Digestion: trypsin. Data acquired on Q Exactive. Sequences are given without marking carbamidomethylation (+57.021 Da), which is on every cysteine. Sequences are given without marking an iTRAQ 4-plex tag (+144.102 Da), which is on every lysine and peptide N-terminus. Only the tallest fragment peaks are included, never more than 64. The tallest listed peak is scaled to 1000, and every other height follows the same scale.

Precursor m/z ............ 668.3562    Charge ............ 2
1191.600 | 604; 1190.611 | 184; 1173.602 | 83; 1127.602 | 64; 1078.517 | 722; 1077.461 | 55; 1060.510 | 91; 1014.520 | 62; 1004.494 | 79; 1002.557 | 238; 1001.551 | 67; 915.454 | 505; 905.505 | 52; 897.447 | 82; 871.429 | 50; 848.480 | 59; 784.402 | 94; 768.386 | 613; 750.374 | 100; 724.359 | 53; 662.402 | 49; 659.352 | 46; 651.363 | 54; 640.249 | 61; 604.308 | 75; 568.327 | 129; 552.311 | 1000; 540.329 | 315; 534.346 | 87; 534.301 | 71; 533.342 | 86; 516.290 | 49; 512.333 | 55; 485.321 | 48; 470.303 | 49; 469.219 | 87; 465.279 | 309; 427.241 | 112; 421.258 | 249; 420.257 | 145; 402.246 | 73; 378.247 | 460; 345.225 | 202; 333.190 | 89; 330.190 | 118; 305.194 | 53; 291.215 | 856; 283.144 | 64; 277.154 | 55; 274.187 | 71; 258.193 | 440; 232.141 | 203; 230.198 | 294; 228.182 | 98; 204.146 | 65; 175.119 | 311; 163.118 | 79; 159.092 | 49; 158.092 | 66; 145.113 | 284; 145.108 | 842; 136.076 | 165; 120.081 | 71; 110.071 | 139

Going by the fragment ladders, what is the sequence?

Precursor: m/z 668.3562; charge: 2+; neutral mass: 1334.698 Da.

The y ions, taken from the C-terminus, build up from water plus a proton (19.018):
y1 291.215: +272.197 = K(+144.10)
y2 378.247: +87.032 = S
y3 465.279: +87.032 = S
y4 552.311: +87.032 = S
y6 768.386: +216.075 = a gap, perhaps D + T, or E + S
y7 915.454: +147.068 = F
y8 1078.517: +163.063 = Y
The whole peptide (MH+) lies 257.19 above the last y ion, matching L/I with the terminal +144.10

b-ion ladder, read starting at the N-terminus, from a single proton (1.007):
b1 258.193: +257.186 = L/I with the terminal +144.10
b2 421.258: +163.065 = Y
b3 568.327: +147.069 = F
b5 784.402: +216.075 = a gap, perhaps D + T, or E + S
b6 871.429: +87.027 = S
From the last b ion to the whole peptide (MH+, less water): 446.27 = a stretch that the mass alone does not identify

Result: LYF[216.075]SSSK, incomplete where a mass is shown. Leu and Ile weigh the same, so both are written L.

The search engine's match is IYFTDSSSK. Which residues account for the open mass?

216.075 = TD (calculated 216.075)
Whole peptide: calculated 1334.696 Da, measured 1334.698.

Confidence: 99%
Fragment matches:
m/z 291.215: y1
m/z 378.247: y2
m/z 465.279: y3
m/z 552.311: y4
m/z 768.386: y6
m/z 915.454: y7
m/z 1078.517: y8
m/z 258.193: b1
m/z 421.258: b2
m/z 568.327: b3
m/z 784.402: b5
m/z 871.429: b6
m/z 274.187: y1-17
m/z 534.301: y4-18
m/z 750.374: y6-18
m/z 897.447: y7-18
m/z 1060.510: y8-18
m/z 651.363: b4-18
m/z 230.198: a1
m/z 540.329: a3
m/z 659.352: precursor-18^2
m/z 120.081: imm F
m/z 136.076: imm Y
m/z 145.108: intact tag